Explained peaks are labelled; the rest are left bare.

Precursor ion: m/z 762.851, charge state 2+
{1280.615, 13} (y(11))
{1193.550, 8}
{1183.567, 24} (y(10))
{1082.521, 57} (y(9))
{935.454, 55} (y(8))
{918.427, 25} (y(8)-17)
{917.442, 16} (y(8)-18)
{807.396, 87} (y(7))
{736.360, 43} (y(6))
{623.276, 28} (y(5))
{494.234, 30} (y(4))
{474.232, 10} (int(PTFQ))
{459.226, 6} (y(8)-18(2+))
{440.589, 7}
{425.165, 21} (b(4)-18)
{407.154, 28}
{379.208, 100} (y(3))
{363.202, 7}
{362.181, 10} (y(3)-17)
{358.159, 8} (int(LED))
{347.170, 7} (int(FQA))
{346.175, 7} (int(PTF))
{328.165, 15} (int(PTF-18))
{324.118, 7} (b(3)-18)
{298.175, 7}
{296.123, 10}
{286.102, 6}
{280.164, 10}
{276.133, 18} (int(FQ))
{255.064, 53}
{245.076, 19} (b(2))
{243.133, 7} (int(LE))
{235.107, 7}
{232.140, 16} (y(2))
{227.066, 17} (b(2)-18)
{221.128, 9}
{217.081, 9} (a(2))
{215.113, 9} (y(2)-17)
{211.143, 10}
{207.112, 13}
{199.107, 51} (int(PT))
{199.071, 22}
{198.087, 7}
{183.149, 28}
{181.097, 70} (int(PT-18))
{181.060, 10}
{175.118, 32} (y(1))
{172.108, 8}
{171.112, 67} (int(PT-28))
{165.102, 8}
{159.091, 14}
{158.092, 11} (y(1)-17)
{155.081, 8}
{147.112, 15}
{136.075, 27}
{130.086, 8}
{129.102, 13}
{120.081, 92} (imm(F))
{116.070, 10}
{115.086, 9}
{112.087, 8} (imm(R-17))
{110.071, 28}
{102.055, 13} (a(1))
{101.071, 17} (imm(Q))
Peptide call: EDPTFQALEDFGR (very strong)
Formula: C67H97N17O24 | Share of listed intensity explained: 72% | Cleavages seen: 11 of 12 | Protein: Spectrin alpha chain, erythrocytic 1 (Spta1, D4A678)

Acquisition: Sample origin: Rattus norvegicus. Experimental condition: method: nanoLC-MS/MS, data-dependent acquisition, label-free. The enzyme used for digestion was trypsin.